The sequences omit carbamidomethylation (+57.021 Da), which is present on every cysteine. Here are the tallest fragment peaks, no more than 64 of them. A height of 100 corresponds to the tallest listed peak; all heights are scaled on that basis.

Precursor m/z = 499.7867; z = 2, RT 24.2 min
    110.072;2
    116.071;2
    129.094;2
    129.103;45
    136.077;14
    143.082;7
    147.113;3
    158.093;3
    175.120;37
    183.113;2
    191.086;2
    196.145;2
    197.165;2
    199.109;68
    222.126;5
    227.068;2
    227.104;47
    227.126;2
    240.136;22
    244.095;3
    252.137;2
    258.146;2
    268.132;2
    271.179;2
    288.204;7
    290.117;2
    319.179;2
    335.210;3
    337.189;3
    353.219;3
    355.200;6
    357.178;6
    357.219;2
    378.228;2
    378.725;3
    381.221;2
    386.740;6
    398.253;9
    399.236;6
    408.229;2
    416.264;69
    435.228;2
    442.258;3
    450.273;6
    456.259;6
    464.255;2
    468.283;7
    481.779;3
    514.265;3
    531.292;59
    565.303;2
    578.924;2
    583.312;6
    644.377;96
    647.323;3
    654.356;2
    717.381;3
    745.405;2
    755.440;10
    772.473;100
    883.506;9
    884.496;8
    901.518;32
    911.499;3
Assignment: PEKLDQIR, 99%
Theoretical neutral mass: 997.5556 Da | Precursor error: +3.2 ppm | Backbone bonds with an ion: 7 of 7 | Protein match: T-complex protein 1 subunit alpha (TCP1, P17987) | Residues: 257-264 | Protein's organism: Homo sapiens | Observed mass: 997.559 Da | Order not fixed by the main ion series: none
Explained peaks: y6 = 772.473 | y5 = 644.377 | y3 = 416.264 | a2 = 199.109 | y4 = 531.292 | b2 = 227.104 | y1 = 175.120 | y7 = 901.518 | int. EK-H2O = 240.136 | y6-NH3 = 755.440 | y3-H2O = 398.253 | y7-H2O = 883.506 | y7-NH3 = 884.496 | b4 = 468.283 | y2 = 288.204 | y6²⁺ = 386.740 | b3 = 355.200 | y3-NH3 = 399.236 | int. LDQ = 357.178 | b4-H2O = 450.273 | b5 = 583.312 | int. DQ = 244.095 | b3-H2O = 337.189 | y4-NH3 = 514.265 | y7-H2O²⁺ = 442.258 | y1-NH3 = 158.093 | y2-NH3 = 271.179 | y6-NH3²⁺ = 378.228 | b5-H2O = 565.303 | int. EK = 258.146

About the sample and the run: The analysed material came from Homo sapiens. Note that fragmentation was by HCD.